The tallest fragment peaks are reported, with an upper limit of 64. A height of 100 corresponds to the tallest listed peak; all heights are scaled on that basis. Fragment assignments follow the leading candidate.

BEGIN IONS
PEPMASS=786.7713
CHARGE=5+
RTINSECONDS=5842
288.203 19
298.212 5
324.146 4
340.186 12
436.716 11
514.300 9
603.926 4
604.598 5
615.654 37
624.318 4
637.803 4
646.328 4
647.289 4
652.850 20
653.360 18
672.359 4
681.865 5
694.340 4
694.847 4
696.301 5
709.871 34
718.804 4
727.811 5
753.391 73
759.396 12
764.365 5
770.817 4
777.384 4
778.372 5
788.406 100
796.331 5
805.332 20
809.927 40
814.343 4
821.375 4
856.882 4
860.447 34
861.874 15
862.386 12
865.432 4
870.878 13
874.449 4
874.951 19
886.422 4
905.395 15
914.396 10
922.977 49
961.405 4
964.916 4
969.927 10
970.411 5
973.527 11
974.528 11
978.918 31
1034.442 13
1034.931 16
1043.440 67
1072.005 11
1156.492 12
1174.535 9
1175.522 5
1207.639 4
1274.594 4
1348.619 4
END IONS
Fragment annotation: 288.203 = y2; 514.300 = y4; 672.359 = y6; 759.396 = y7; 860.447 = y8; 973.527 = y9; 1207.639 = y11; 652.850 = y12++; 709.871 = y14++; 753.391 = y15++; 809.927 = y16++; 874.449 = y17++; 922.977 = y18++; 615.654 = y18+++; 770.817 = b15++; 814.343 = b16++; 870.878 = b17++; 914.396 = b18++; 978.918 = b19++; 1043.440 = b20++; 1156.492 = b22++; 805.332 = b16-H2O++; 861.874 = b17-H2O++; 905.395 = b18-H2O++; 1034.442 = b20-H2O++; 340.186 = internal PEL; 974.528 = y9 13C
Hits:
* SGVEAHSHSYSHSSSSLSEEPELSGGPPHITSSAPELR (0.90)
Chemical formula: C165H253N49O63
Intensity explained: 64%
Bonds covered: 18 of 37
Order not fixed by the main ion series: S1-S15, P28-H29, S33-A34, P35-E36, L37-R38

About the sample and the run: In terms of species, the sample is from Homo sapiens. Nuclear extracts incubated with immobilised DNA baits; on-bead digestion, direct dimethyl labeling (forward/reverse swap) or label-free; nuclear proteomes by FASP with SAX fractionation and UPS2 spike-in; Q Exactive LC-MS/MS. Fragmentation mode: HCD.